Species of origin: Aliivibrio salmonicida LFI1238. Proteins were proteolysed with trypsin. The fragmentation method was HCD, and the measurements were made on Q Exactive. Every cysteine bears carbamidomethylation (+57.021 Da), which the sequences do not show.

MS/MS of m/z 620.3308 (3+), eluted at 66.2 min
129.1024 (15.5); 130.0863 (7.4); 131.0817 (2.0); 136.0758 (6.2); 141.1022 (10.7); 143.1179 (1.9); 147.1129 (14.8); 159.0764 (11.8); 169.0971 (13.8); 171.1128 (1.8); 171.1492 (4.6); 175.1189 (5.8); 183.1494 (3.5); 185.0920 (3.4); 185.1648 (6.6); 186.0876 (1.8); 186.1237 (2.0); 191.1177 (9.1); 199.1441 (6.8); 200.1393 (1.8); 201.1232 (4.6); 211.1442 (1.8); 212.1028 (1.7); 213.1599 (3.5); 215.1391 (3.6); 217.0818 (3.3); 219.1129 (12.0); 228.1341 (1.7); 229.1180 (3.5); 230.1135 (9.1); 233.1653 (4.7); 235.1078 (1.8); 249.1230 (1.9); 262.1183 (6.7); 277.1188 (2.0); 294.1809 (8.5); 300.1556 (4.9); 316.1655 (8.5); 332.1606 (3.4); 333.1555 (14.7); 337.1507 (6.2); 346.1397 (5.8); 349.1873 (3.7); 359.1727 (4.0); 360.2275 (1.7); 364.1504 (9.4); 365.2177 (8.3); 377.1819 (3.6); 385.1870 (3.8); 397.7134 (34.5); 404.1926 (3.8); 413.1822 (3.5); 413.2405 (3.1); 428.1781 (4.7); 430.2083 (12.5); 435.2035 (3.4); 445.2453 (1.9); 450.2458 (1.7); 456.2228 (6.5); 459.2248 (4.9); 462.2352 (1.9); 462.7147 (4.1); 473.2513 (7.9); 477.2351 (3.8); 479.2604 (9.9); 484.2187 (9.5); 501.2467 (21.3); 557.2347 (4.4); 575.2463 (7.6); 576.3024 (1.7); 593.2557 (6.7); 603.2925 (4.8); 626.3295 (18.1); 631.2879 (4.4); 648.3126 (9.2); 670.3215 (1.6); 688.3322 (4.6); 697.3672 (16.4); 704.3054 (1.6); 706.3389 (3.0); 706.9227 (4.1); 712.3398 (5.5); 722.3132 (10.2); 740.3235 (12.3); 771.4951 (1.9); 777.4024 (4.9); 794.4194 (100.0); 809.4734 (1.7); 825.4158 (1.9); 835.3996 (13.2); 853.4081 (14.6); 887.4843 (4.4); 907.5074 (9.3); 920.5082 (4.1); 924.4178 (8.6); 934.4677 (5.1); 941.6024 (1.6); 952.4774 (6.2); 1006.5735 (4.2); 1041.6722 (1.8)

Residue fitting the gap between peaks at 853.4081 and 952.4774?
Delta = 99.0693; match: valine (V) (residue mass 99.0684).

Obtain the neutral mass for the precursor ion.
The value is 1857.971 Da, the product of (m/z − 1.00728) and 3.

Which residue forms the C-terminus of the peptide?
K, that is, lysine.

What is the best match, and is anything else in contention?
TGAFSEFLVIPAFNAFK
Reliability: very high
Other possibilities: none

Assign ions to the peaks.
794.4194 is y7; 397.7134 is y7²⁺; 501.2467 is int PAFNA; 626.3295 is y5; 697.3672 is y6; 129.1024 is y1-H2O; 147.1129 is y1; 333.1555 is int AFN; 853.4081 is b8; 169.0971 is int PA; 835.3996 is b8-H2O; 430.2083 is int PAFN; 740.3235 is b7; 219.1129 is int AF; 159.0764 is b2; 141.1022 is int PA-CO; 722.3132 is b7-H2O; 479.2604 is y4; 364.1504 is int FSE; 907.5074 is y8; 648.3126 is int PAFNAF; 191.1177 is int AF-CO; 230.1135 is b3; 294.1809 is y2; 316.1655 is int PAF; 365.2177 is y3; 575.2463 is b6-H2O; 130.0863 is y1-NH3; 593.2557 is b6; 262.1183 is int FN; 185.1648 is int LV-CO; 952.4774 is b9; 346.1397 is int FSE-H2O; 934.4677 is b9-H2O; 1006.5735 is y9; 359.1727 is b4-H2O; 404.1926 is int AFNA; 477.2351 is int SEFL; 349.1873 is y6²⁺; 377.1819 is b4; 183.1494 is int IP-CO; 213.1599 is int LV; 217.0818 is int SE; 277.1188 is int EF; 131.0817 is a2; 462.2352 is y4-NH3; 825.4158 is a8; 249.1230 is int EF-CO; 211.1442 is int IP; 186.0876 is int NA; 235.1078 is int FS; 360.2275 is int FLV; 212.1028 is b3-H2O

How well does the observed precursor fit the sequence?
The expected m/z is 620.3295, making the error +2.2 ppm.

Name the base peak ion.
The peak at m/z 794.4194 is the ion y7, which here means the last 7 residues (PAFNAFK), charge 1+.

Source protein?
L-threonine 3-dehydrogenase (tdh, B6ESA4), residues 120 to 136.

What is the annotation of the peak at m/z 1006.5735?
For m/z 1006.5735, the assignment is y9: the last 9 residues (VIPAFNAFK), charge 1+.